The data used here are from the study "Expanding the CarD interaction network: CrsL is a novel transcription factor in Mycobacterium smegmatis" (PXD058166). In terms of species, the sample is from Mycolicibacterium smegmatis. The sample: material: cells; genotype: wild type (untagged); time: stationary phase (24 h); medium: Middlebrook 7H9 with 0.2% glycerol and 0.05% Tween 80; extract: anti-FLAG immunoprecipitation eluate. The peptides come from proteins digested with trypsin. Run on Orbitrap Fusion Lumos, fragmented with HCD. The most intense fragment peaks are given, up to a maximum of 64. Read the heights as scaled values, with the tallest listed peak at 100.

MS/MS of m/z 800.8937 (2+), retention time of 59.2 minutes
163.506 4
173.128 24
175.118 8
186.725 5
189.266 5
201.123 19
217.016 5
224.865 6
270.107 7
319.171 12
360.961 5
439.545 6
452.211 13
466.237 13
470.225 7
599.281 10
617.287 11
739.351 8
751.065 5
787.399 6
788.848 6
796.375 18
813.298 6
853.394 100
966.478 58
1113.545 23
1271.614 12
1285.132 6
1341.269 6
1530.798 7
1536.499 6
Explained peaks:
ion	m/z
y1	175.118
y3	319.171
y4	466.237
y6	739.351
y7	796.375
y8	853.394
y9	966.478
y10	1113.545
y12	1271.614
b2	201.123
y11-NH3++	599.281
b5-H2O	470.225
b6-H2O	617.287
b8-H2O	787.399
a2	173.128
Proposed peptide: SLEGTFLGGC(+57.02)IFSGR
Confidence: 99%
Could also be: none in contention
PTMs: carbamidomethylation on C10; Formula: C70H109N19O22S; Intensity explained: 77%; Cleavages seen: 10 of 14; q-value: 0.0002; Protein's organism: Mycolicibacterium smegmatis; Precursor neutral mass: 1599.773 Da; Residues whose order the peaks leave open: S1-L2, G4-T5, C10-I11, S13-G14